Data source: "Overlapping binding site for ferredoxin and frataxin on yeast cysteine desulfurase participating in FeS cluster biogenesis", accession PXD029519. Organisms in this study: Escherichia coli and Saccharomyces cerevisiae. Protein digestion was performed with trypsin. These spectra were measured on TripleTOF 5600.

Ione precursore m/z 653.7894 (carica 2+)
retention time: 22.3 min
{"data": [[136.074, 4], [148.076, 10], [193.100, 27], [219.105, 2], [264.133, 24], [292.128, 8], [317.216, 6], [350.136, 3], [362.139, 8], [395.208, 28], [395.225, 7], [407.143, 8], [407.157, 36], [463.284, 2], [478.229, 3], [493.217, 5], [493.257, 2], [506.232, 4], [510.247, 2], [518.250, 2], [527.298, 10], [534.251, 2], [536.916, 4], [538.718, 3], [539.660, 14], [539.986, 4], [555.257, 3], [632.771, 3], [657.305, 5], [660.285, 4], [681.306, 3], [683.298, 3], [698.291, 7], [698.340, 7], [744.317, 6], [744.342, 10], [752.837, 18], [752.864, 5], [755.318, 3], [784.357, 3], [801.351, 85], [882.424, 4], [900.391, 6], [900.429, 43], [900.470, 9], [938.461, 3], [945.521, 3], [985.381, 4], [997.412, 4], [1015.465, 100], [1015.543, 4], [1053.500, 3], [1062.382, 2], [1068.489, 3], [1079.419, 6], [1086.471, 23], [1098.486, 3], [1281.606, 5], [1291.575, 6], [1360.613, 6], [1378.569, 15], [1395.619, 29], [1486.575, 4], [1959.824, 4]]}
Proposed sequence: (cam)-YADVGSFDYGR [high]
Elemental formula: C58H79N15O20
Calculated monoisotopic mass: 1305.5626 Da
Mass error: +1.3 ppm
Intensity explained: 60%
Bonds covered: 7 of 10
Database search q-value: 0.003
Protein match: Outer membrane porin F (ompF, P02931)
Residues: 112-122
Species: Escherichia coli
Order not fixed by the main ion series: F7-D8, Y9-R11
Peaks accounted for: imm Y at 136.074; a1 at 193.100; a2 at 264.133; b2 at 292.128; int(SFD) at 350.136; y3 at 395.208; b3 at 407.157; y4-NH3 at 493.217; b4 at 506.232; y5 at 657.305; y6 at 744.342; y7 at 801.351; y8-H2O at 882.424; y8 at 900.429; y9 at 1015.465; y10-H2O at 1068.489; y10 at 1086.471